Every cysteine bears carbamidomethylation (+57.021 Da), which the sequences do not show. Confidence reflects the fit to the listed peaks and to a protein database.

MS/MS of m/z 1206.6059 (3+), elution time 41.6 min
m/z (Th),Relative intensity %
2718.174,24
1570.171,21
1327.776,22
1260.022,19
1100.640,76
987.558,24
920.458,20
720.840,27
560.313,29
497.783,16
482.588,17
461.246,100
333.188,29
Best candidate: NM[Oxidation]PQNSHAIGNIIGGFM[Oxidation]QANYNILSNLIVGAGTR, 0.60
Precursor neutral mass: 3616.796 Da
Fragment annotation: y3 = 333.19 | y5 = 461.25 | y6 = 560.31 | y10 = 987.56 | y11 = 1100.64 | y13 = 1327.78

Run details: Bacterial cell lysates digested with trypsin, with phosphopeptide analysis; LC-MS/MS on Q Exactive and TripleTOF 5600 instruments. Sample details: organism: Helicobacter pylori. The enzyme used for digestion was trypsin.